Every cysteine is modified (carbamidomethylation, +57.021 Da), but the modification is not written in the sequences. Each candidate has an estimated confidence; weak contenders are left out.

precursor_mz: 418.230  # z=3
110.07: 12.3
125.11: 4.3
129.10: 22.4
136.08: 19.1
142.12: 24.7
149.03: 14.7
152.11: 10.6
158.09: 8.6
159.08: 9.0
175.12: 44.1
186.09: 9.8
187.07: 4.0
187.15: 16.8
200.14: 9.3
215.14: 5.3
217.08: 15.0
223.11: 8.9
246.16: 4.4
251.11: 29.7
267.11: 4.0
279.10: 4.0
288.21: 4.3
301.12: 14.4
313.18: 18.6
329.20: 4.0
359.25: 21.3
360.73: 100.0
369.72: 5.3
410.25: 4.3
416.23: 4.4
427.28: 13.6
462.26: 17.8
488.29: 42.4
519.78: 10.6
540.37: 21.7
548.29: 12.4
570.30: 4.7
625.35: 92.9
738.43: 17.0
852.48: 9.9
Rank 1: LTDANIHELAR
ID confidence: 99%
PTMs: none
Molecular formula: C53H89N17O18
Monoisotopic mass: 1251.6571 Da
Bonds covered: 10 of 10
Neutral mass: 1251.668 Da
Assigned peaks: 110.07 = immonium H | 158.09 = y1-NH3 | 159.08 = internal-DA-CO | 175.12 = y1 | 186.09 = internal-AN | 187.07 = internal-DA | 187.15 = a2 | 215.14 = b2 | 217.08 = internal-TD | 246.16 = y2 | 267.11 = internal-HE | 301.12 = internal-DAN | 313.18 = y5^2 | 359.25 = y3 | 369.72 = y6^2 | 462.26 = y8^2 | 488.29 = y4 | 519.78 = y9^2 | 570.30 = y10^2 | 625.35 = y5 | 738.43 = y6 | 852.48 = y7

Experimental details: In terms of species, the sample is from Homo sapiens. Fragmentation mode: HCD.